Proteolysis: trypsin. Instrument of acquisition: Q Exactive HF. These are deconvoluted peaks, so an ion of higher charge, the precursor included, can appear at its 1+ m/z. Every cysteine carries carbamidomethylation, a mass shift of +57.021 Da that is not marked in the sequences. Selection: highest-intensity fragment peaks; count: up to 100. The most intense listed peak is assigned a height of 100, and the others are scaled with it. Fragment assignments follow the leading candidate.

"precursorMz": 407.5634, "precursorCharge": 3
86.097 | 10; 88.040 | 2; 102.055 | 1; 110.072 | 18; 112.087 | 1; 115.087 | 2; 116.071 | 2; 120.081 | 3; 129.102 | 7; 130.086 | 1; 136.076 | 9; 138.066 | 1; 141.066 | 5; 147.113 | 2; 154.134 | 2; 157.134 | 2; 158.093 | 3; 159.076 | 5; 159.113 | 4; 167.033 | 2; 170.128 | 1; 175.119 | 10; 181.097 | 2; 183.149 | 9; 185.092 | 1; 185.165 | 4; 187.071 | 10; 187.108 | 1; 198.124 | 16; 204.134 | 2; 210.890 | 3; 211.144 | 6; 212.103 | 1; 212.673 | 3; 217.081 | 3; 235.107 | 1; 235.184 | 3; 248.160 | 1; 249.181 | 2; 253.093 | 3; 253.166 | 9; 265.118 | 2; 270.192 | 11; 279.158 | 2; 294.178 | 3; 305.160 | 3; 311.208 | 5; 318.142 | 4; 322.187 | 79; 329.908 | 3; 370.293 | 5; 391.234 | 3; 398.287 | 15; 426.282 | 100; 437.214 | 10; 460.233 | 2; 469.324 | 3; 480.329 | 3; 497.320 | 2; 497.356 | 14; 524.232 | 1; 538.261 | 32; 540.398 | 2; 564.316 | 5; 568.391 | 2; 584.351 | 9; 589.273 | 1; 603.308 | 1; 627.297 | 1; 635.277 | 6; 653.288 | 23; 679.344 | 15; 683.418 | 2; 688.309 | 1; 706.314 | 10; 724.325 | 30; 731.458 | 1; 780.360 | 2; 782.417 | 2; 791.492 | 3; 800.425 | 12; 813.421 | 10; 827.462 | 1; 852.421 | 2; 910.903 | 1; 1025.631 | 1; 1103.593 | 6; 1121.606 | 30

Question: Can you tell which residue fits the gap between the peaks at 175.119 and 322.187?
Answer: Gap: 147.068 | Match: phenylalanine (F) | Residue mass: 147.068

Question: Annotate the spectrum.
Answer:
175.119  y1 +R
322.187  y2 +F
852.421  y8
1121.606  y11 +AVV
426.282  b5
497.320  b6 +A
158.093  y1-NH3
305.160  y2-NH3
1103.593  y11-H2O
86.097  L/I immonium
112.087  R-NH3 immonium
120.081  F immonium

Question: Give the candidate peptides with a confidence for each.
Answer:
1. VAVVGAGMTLFR - 90%

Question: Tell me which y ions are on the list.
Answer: y1, y2, y8 and y11.